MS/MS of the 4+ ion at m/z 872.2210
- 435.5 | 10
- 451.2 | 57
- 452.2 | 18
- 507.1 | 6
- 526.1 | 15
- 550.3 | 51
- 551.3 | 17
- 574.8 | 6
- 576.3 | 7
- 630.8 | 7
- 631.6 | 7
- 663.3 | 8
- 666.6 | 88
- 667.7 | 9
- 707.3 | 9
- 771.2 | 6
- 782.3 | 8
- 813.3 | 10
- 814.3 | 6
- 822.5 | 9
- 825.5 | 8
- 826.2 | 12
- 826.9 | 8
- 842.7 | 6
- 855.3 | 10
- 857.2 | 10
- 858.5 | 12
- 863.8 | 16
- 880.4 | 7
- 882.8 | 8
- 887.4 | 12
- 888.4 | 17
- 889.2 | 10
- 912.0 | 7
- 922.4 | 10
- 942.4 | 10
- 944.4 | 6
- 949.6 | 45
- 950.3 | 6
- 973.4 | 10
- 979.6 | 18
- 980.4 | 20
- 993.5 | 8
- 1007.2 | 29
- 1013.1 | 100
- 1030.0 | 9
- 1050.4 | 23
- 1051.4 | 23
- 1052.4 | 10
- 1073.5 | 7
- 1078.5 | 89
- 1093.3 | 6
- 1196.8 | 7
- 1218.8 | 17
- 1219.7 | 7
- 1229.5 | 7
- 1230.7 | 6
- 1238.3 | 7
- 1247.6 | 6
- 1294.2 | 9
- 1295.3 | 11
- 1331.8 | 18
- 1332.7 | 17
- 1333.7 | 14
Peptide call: (tmtpro)-TTPPSVYPLAPGSAAQTNSM(ox)VTLGC(cam)LVK(tmtpro) picked at isotope +1 (prob. 0.30); else (tmtpro)-TTPPSVYPLAPGSAAQ(deam)TNSM(ox)VTLGC(cam)LVK(tmtpro) (prob. 0.10); else (tmtpro)-TTPPSVYPLAPGSAAQTN(deam)SM(ox)VTLGC(cam)LVK(tmtpro) (prob. 0.05); else something unlisted (prob. 0.55)
Fragment assignments for the first candidate: 451.2 y1; 452.2 y1 iso1; 507.1 b2; 550.3 y2; 551.3 y2 iso1; 576.3 a3; 630.8 b9(2+); 663.3 y3; 666.6 b10(2+); 822.5 b14(2+); 880.4 y5; 887.4 b6; 922.4 b16(2+); 993.5 y6; 1030.0 b18(2+); 1050.4 b7; 1073.5 b19(2+); 1294.2 b23-H2O(2+); 1331.8 b24(2+) or b10

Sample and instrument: Origin (species): Homo sapiens. The protease used was trypsin. Note that the data were acquired on Orbitrap Fusion Lumos with CID fragmentation. Fragment masses are of low resolution, good to about 0.5 m/z.